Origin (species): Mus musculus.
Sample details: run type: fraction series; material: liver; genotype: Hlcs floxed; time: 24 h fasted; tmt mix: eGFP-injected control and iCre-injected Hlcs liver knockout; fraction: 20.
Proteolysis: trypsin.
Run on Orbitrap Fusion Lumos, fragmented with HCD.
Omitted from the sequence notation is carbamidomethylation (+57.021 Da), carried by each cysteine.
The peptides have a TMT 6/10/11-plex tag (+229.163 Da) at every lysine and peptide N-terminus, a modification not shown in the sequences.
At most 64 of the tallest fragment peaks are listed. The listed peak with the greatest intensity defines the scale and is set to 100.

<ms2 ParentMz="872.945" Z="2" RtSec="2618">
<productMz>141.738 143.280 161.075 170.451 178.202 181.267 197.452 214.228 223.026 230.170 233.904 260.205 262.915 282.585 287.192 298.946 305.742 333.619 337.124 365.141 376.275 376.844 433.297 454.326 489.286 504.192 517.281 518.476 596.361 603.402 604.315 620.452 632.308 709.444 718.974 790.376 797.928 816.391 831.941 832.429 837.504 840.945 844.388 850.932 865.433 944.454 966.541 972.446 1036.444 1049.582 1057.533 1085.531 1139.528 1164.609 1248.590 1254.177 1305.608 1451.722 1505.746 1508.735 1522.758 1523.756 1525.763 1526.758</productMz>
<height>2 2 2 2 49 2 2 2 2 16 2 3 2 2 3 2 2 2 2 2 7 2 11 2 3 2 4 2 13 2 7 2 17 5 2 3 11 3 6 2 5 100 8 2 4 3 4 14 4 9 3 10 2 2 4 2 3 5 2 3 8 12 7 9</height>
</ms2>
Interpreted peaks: whole tag at 230.170; b1+ at 287.192; y1+ at 376.275; y2+ at 433.297; a3+ at 489.286; b3+ at 517.281; y3+ at 596.361; a4+ at 604.315; b4+ at 632.308; y4+ at 709.444; y5+ at 837.504; precursor-CH4SO++ at 840.945; b6-CH4SO+ at 844.388; y6+ at 966.541; b7-CH4SO+ at 972.446; b7+ at 1036.444; y7-CH4SO+ at 1049.582; b8-CH4SO+ at 1085.531; y8-CH4SO+ at 1164.609; b9-CH4SO+ at 1248.590; b10-CH4SO+ at 1305.608
Possible peptides:
#1 GTEDM(ox)EQLYGK	very strong
Intensity explained: 57%
Cleavages seen: 9 of 10
Species: Mus musculus
Residues the ladder does not order: T2-E3